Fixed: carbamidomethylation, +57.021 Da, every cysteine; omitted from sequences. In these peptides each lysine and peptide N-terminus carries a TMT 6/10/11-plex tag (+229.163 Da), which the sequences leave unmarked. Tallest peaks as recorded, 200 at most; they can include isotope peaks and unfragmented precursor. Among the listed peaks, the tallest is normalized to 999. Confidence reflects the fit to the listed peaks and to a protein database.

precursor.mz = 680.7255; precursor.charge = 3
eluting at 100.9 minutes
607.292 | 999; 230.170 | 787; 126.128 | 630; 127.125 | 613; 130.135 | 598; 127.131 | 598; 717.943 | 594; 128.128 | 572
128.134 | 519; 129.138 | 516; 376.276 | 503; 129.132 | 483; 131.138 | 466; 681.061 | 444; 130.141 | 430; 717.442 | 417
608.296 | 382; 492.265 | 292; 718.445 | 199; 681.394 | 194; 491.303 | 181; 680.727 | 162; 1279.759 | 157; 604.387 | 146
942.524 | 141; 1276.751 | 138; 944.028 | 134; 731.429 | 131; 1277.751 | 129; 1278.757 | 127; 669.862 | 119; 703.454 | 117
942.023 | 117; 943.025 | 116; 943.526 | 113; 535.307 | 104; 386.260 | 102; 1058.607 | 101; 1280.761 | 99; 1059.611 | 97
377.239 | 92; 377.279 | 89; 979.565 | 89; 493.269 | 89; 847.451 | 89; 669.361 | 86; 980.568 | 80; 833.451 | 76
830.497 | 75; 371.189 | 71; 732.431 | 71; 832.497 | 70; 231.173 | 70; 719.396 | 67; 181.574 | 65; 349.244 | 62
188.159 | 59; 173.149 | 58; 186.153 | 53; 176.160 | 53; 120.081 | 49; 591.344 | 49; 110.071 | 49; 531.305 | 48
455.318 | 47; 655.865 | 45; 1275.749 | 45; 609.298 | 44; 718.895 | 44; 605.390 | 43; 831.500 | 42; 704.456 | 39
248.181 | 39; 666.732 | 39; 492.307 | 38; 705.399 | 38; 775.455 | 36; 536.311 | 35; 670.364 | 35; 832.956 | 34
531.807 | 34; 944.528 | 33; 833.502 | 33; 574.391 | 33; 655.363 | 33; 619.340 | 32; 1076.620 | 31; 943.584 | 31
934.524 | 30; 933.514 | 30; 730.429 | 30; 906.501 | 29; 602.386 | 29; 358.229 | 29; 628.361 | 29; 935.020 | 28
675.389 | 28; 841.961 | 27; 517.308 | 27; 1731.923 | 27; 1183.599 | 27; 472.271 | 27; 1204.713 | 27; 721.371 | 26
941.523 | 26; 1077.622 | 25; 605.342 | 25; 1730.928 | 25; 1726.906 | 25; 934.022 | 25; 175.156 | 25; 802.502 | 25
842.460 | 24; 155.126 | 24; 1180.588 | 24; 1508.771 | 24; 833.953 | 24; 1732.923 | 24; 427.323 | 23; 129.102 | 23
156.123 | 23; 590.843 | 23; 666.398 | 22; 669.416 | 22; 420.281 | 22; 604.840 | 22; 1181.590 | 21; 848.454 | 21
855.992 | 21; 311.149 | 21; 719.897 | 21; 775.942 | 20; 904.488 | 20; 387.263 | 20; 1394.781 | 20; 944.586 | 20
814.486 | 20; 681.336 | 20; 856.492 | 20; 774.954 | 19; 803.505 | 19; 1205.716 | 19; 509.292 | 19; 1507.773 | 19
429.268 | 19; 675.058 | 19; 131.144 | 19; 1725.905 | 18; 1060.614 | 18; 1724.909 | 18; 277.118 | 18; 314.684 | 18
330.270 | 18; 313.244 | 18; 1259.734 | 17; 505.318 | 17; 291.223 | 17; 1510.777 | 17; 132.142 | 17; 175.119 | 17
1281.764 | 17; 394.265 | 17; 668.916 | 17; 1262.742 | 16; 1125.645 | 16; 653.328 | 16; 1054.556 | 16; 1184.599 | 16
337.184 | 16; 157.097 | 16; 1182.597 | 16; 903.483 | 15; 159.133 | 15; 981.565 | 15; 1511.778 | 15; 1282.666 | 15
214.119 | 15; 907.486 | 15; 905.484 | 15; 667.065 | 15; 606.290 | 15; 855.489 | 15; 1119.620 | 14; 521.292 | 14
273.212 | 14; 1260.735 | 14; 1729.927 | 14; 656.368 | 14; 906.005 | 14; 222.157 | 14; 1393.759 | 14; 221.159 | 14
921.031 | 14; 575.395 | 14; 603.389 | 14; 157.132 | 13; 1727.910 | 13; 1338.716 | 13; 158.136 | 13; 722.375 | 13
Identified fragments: 376.276 is y1 +K, 491.303 is y2 +D, 604.387 is y3 +I, 703.454 is y4 +V, 832.497 is y5 +E, 979.565 is y6 +F, 668.916 is y7++ +K, 717.442 is y8++ +P, 774.954 is y9++ +D, 377.239 is b1 +F, 492.265 is b2 +D, 607.292 is b3 +D, 531.305 is b5++ +PK, 604.840 is b6++ +F, 669.361 is b7++ +E, 718.895 is b8++ +V, 832.956 is b10++ +ID, 814.486 is y5-H2O, 349.244 is a1, 680.727 is prec+++, 277.118 is internal-FE, 427.323 is internal-PK-CO, 455.318 is internal-PK, 602.386 is internal-PKF, 731.429 is internal-PKFE, 830.497 is internal-PKFEV, 943.584 is internal-PKFEVI, 120.081 is imm. F, 230.170 is whole tag, 126.128 is reporter ion, 127.125 is reporter ion, 127.131 is reporter ion, 128.128 is reporter ion, 128.134 is reporter ion, 129.132 is reporter ion, 129.138 is reporter ion, 130.135 is reporter ion, 130.141 is reporter ion, 131.138 is reporter ion, 131.144 is reporter ion, 132.142 is reporter ion isotope, 231.173 is whole tag isotope, 377.279 is y1 isotope, 492.307 is y2 isotope, 493.269 is b2 isotope, 531.807 is b5++ isotope, 603.389 is internal-PKF isotope, 605.342 is b6++ isotope, 605.390 is y3 isotope, 608.296 is b3 isotope, 609.298 is b3 2nd isotope, 669.416 is y7++ isotope, 669.862 is b7++ isotope, 670.364 is b7++ 2nd isotope, 704.456 is y4 isotope, 717.943 is y8++ isotope, 718.445 is y8++ 2nd isotope, 719.396 is b8++ isotope, 719.897 is b8++ 2nd isotope, 732.431 is internal-PKFE isotope, 775.455 is y9++ isotope, 831.500 is internal-PKFEV isotope, 833.502 is y5 isotope, 944.586 is internal-PKFEVI isotope, 980.568 is y6 isotope, 981.565 is y6 2nd isotope
Likeliest peptide: FDDPKFEVIDK
Estimated probability: 99%
Modified residues: only the fixed ones | Elemental formula: C87[13C]12H153N16[15N]3O26 | Theoretical neutral mass: 2039.1548 Da | Intensity explained: 70% | Backbone bonds with an ion: 10 of 10 | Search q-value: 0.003

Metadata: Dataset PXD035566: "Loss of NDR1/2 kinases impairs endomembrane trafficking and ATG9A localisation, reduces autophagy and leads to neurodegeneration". Species of origin: Mus musculus. The sample: strain: C57BL/6J background; material: hippocampus; time: postnatal day 20; extract: total proteome (phospho-enrichment flow-through), high-pH reversed-phase fraction; tmt mix: 5 control and 5 Ndr1/2 double knockout hippocampi; fraction: high-pH fraction 4. Protein digestion was performed with trypsin. Spectra from Orbitrap Eclipse, fragmentation method HCD.